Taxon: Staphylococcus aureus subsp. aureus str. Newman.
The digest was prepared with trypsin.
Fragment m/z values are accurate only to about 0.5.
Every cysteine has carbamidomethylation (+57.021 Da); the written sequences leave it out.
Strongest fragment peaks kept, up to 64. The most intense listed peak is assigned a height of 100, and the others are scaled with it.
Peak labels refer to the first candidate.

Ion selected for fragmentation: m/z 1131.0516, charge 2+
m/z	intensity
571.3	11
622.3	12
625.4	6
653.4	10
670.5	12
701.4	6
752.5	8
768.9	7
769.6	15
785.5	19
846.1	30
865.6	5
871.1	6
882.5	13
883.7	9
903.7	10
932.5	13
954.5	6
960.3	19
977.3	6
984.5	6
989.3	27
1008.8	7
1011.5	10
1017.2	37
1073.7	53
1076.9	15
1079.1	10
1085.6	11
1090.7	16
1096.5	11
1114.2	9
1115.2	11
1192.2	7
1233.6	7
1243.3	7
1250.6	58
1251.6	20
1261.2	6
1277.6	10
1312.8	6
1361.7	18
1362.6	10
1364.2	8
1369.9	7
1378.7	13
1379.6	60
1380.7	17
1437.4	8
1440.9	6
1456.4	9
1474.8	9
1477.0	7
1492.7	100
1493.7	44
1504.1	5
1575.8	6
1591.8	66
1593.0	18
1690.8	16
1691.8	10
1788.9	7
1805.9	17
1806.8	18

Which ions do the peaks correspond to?
- y5, 622.3
- y6 +Y, 785.5
- y7 +F, 932.5
- y9 +TG, 1090.7
- y10 +C, 1250.6
- y11 +E, 1379.6
- y12 +L, 1492.7
- y13 +V, 1591.8
- y14 +V, 1690.8
- y14^2, 846.1
- y15 +D, 1805.9
- y15^2, 903.7
- y16^2 +I, 960.3
- y17^2 +N, 1017.2
- y18^2 +L, 1073.7
- b5, 571.3
- b6 +V, 670.5
- b7 +V, 769.6
- b8 +L, 882.5
- b9 +E, 1011.5
- y10-NH3, 1233.6
- y11-H2O, 1361.7
- y12-H2O, 1474.8
- y15-NH3, 1788.9
- b6-NH3, 653.4
- b7-NH3, 752.5
- b8-NH3, 865.6
- b8 iso1, 883.7
- y10 iso1, 1251.6
- y11 iso1, 1380.7
- y12 iso1, 1493.7
- y14 iso1, 1691.8
- y15 iso1, 1806.8

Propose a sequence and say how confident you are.
* DLNIDVVLECTGFYTDK[+8.0142]DK[+8.0142], 0.99